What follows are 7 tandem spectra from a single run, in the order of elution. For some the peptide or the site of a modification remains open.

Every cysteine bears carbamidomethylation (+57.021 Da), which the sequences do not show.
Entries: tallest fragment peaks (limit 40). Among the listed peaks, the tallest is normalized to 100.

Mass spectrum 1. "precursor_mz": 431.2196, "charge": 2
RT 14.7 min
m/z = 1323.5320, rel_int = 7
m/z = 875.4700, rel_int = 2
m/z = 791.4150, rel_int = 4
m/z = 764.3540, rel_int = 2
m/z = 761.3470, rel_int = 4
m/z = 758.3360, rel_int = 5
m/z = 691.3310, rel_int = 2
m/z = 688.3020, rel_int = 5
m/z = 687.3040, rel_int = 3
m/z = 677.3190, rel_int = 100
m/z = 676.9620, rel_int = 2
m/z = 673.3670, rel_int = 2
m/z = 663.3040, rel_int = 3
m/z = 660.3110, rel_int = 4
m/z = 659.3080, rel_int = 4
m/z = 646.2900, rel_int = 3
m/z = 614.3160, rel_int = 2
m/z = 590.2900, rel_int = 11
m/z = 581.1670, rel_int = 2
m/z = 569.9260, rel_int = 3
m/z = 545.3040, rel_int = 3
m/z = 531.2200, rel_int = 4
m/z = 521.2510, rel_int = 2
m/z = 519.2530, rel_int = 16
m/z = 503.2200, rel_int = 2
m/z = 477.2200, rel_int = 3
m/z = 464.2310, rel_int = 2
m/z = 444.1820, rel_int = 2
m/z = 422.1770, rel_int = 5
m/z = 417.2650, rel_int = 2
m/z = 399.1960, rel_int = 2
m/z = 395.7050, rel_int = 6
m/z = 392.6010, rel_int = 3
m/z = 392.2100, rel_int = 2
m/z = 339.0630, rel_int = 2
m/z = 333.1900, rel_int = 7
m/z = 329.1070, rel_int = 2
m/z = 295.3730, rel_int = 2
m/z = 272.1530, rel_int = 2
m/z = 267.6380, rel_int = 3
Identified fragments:
333.19 y2
395.71 y7(2+)
444.18 AGEW internal
519.25 y4
590.29 y5
659.31 y6-H2O
677.32 y6
First choice: ALSAGEWK
Assignment confidence: 95%
Modifications: none; Molecular formula: C39H60N10O12; Monoisotopic mass: 860.4392 Da; Mass error: -16.9 ppm; Bond coverage: 5 of 7; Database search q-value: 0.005; Protein: Eukaryotic translation initiation factor 3 subunit C (NIP1, A0A9W4XYQ9); Species: Periconia digitata; Order not shown by the fragments: G5-E6, W7-K8

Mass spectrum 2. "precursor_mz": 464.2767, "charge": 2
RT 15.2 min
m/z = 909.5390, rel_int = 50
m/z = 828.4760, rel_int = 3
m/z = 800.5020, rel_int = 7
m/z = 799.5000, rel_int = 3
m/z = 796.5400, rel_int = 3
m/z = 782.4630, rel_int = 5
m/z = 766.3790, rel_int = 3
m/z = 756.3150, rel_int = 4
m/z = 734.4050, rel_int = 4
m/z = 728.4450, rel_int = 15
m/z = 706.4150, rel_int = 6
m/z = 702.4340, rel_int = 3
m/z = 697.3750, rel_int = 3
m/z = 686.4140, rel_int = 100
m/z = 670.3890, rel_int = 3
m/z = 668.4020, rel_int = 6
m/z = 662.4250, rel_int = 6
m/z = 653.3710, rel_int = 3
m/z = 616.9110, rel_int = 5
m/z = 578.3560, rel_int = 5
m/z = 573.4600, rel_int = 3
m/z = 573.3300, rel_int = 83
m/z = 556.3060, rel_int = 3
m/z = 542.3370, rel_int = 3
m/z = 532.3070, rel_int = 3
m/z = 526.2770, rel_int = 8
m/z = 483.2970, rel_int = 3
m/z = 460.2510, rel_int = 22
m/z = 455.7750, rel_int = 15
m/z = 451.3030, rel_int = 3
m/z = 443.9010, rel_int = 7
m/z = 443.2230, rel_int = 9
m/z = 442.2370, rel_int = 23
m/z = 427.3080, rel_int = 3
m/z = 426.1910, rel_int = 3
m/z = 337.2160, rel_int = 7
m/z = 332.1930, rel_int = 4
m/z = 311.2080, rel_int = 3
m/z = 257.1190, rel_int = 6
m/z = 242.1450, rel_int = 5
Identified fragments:
442.24 y4-H2O
443.22 y4-NH3
455.78 precursor-NH3(2+)
460.25 y4
556.31 y5-NH3
573.33 y5
668.40 y6-H2O
686.41 y6
782.46 y7-NH3
799.50 y7
First choice: AGIILTSPR
Assignment confidence: 80%

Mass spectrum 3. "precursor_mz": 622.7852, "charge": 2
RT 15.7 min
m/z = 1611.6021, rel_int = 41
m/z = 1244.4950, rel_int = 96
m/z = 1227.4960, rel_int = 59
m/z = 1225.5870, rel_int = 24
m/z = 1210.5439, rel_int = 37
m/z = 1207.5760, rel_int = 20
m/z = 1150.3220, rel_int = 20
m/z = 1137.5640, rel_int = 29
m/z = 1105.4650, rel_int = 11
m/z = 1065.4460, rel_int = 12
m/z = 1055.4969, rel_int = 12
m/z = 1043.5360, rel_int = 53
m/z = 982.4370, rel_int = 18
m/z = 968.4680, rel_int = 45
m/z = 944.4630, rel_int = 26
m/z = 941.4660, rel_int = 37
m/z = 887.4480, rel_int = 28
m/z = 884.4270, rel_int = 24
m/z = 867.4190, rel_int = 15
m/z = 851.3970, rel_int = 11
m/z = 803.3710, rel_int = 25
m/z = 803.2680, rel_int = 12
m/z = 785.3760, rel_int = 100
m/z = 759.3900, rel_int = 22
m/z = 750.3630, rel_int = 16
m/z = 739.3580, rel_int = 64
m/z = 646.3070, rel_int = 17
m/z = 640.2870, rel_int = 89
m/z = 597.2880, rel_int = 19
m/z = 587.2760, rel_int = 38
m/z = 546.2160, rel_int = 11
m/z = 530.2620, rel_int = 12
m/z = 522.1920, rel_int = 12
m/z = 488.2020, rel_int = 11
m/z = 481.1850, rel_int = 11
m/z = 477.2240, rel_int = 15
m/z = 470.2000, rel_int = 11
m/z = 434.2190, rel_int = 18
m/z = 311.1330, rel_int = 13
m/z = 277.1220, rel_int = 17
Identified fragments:
277.12 b2
434.22 y7(2+)
477.22 y4
587.28 b5-H2O
640.29 y5
739.36 y6
867.42 y7
968.47 y8
First choice: EFTQVYSQDK
Assignment confidence: 90%
Modifications: none; Molecular formula: C55H81N13O20; Monoisotopic mass: 1243.5721 Da; Mass error: -13.0 ppm; Bond coverage: 5 of 9; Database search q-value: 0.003; Protein: Protein transport protein SEC22 (PDIGIT_LOCUS6685, A0A9W4XUS1); Species: Periconia digitata; Order not shown by the fragments: E1-F2, S7-K10

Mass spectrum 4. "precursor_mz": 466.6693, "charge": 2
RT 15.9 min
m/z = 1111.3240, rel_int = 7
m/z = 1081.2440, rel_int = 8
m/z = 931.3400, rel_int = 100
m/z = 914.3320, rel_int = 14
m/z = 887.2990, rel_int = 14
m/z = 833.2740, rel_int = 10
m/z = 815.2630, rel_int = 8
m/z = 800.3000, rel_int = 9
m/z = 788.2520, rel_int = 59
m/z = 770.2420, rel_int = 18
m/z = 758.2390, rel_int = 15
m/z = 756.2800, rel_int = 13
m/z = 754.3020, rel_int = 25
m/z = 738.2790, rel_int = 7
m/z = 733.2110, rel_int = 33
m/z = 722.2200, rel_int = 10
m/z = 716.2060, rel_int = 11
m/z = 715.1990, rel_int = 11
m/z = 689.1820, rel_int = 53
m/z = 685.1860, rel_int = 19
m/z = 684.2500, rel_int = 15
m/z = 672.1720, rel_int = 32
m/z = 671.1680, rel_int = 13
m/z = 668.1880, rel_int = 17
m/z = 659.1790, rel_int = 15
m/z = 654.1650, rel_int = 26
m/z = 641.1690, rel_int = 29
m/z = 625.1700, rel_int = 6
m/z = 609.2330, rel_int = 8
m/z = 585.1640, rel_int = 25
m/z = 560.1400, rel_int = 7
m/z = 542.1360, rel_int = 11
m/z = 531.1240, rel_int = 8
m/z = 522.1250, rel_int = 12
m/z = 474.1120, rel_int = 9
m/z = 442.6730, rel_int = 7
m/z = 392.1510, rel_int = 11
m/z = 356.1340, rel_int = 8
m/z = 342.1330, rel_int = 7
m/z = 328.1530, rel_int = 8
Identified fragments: no assignments
First choice: unknown

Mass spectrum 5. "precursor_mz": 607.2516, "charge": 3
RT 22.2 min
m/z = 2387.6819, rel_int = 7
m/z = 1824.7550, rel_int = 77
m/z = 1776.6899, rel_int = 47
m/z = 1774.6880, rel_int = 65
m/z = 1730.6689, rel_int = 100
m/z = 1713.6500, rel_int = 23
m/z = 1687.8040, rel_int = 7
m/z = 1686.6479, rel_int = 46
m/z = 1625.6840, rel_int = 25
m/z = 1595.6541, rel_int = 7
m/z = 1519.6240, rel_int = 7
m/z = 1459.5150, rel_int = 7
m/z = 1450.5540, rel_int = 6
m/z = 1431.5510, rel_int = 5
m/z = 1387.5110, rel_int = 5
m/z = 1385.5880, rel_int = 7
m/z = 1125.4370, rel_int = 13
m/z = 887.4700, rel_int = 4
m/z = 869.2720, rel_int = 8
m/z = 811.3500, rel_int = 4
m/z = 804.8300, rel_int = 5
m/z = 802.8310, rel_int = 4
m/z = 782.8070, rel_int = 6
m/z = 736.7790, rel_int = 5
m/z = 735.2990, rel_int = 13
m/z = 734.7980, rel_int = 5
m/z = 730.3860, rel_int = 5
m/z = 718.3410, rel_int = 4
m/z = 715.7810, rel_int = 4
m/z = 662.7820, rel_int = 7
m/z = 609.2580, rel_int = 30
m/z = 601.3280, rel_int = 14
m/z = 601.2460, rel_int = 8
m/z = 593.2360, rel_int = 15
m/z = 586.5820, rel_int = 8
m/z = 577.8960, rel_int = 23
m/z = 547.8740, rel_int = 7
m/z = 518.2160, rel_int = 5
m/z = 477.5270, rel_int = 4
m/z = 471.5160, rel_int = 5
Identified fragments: no assignments
First choice: unidentified

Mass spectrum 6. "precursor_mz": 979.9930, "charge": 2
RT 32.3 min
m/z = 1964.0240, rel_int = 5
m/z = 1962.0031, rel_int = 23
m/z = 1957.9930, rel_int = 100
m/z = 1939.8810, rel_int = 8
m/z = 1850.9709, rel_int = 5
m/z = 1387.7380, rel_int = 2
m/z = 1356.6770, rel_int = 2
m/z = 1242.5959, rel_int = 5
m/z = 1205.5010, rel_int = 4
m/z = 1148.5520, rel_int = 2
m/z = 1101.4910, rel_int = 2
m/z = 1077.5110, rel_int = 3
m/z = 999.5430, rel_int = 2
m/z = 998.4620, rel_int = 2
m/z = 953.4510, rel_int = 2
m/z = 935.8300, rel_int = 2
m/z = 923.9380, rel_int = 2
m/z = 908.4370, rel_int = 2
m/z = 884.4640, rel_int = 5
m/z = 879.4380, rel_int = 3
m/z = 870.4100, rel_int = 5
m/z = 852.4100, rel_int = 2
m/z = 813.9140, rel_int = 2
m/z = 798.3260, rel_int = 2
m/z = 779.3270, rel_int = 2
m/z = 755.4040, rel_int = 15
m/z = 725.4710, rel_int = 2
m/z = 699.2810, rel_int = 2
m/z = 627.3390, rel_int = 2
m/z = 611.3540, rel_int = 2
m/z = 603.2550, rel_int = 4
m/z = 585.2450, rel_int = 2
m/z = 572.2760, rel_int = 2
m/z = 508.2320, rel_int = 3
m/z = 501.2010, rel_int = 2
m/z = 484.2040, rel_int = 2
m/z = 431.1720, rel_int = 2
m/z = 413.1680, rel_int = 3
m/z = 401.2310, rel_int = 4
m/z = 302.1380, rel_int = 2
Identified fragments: no assignments
First choice: unidentified

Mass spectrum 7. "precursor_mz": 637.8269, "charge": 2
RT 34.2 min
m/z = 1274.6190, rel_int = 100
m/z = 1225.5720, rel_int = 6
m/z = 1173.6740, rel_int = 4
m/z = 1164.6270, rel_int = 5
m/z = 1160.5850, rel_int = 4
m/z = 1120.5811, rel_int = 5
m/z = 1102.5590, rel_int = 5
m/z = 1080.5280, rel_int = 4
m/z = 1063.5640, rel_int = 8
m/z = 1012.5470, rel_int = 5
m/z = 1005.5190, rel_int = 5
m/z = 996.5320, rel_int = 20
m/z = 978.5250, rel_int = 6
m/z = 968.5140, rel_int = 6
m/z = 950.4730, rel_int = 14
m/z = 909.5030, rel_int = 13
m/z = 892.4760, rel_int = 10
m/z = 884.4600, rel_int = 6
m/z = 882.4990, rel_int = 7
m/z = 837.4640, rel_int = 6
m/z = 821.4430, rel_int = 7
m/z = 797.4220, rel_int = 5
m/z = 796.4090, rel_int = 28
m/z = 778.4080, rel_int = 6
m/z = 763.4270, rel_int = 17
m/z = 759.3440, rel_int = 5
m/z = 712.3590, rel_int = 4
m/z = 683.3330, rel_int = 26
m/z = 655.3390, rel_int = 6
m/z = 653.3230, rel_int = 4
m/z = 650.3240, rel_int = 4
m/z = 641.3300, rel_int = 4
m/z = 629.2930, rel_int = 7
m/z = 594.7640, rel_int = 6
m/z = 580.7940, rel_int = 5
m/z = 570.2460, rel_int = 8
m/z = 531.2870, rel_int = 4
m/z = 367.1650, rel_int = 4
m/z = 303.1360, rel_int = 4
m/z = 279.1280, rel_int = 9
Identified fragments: no assignments
First choice: no confident match

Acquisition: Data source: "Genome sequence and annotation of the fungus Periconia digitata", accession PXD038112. Source organism: Periconia digitata. Recorded for this sample: strain: Y3 (CNCM I-4278); material: mycelium. Protease: trypsin. The experiment used timsTOF Pro as its mass spectrometer.